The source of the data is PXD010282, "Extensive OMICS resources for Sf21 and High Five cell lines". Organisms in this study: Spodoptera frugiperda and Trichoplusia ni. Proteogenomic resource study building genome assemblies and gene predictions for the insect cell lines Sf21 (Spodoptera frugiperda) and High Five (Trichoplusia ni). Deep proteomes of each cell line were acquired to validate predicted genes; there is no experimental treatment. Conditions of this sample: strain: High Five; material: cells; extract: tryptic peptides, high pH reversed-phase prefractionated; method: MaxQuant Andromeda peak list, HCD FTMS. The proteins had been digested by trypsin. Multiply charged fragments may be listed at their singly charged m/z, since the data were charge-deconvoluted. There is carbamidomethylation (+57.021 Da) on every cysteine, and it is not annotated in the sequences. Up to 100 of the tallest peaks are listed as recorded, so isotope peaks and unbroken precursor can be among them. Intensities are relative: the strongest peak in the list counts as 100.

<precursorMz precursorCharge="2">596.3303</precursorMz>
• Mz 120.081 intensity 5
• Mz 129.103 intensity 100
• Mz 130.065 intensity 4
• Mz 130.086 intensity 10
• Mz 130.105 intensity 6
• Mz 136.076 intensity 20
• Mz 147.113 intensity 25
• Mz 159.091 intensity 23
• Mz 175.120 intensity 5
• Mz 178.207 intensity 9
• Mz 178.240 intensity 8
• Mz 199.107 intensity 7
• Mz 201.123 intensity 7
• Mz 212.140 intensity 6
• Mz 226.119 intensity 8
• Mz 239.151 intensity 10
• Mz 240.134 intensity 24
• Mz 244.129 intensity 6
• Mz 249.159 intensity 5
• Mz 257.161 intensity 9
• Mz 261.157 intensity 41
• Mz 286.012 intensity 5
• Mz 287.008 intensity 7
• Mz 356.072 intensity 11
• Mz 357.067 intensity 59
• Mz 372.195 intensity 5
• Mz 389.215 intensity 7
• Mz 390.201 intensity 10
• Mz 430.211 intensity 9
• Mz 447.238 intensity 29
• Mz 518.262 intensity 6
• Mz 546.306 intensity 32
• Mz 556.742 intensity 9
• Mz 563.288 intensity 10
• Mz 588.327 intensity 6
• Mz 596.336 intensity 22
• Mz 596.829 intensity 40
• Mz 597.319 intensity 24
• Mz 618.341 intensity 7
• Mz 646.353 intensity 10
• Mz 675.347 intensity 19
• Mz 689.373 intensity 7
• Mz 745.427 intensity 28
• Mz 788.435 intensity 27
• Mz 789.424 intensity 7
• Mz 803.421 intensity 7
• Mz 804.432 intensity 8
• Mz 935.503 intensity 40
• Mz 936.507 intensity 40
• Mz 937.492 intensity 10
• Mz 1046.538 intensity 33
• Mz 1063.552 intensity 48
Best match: KQFLEVWNK
Conf.: almost certain, 99%
Alternative assignments: -
Chemical formula: C57H86N14O14
Precursor error: +1.1 ppm
Intensity explained: 65%
Bond coverage: 8 of 8
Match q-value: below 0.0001
Observed mass: 1190.646 Da
Peaks accounted for: immonium F = 120.08; y1-H2O = 129.10; y1-NH3 = 130.09; y1-H2O 13C = 130.11; y1 = 147.11; immonium W = 159.09; b2-H2O = 239.15; b2-NH3 = 240.13; y2-NH3 = 244.13; b2 = 257.16; y2 = 261.16; int. FLE-H2O = 372.20; int. FLE = 390.20; y3-NH3 = 430.21; y3 = 447.24; int. QFLE = 518.26; y4 = 546.31; b5 = 646.35; y5 = 675.35; b6 = 745.43; y6 = 788.44; y7 = 935.50; y7 13C = 936.51; y8-NH3 = 1046.54; y8 = 1063.55